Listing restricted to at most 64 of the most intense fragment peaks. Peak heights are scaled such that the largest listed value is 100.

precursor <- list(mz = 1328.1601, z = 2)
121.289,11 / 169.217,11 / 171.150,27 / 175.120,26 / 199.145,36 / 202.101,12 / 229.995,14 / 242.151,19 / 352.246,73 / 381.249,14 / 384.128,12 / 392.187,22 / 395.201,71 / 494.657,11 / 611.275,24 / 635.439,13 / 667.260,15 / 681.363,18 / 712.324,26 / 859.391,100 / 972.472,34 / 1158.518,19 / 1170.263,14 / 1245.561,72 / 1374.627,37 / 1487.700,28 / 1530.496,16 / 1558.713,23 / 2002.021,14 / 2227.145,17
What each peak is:
175.120	y1
395.201	y3
611.275	y5
712.324	y6
859.391	y7
972.472	y8
1245.561	y11
1374.627	y12
1487.700	y13
1558.713	y14
199.145	b2
171.150	a2
242.151	LQ internal
What it could be:
  VVLQGASLVDDALESGEIFTSEGYR | fairly confident, 90%
Theoretical neutral mass: 2654.3075 Da
Explained intensity: 63%
Backbone bonds with an ion: 11 of 24
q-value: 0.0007
Source protein: 2,3-bisphosphoglycerate-independent phosphoglycerate mutase (PGAM, Q38AH1)
Position in protein: 86-110
Residues the ladder does not order: L3-D11, S15-E17, S21-E22, G23-Y24

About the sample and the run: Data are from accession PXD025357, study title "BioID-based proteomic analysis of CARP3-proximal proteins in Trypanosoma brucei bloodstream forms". The sample material stems from Trypanosoma brucei. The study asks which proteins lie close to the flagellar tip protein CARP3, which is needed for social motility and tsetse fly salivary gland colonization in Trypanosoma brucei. BioID streptavidin enrichment; short SDS-PAGE single band, reduction, alkylation, in-gel trypsin digest; nanoLC C18 108 min gradient on Q Exactive, positive mode, top-12 data-dependent HCD. Recorded for this sample: material: cells; time: bloodstream form. Protease for the digest: trypsin. The peptides were measured on Q Exactive. Processing: isotope clusters collapsed and converted to charge 1; other peaks left as measured.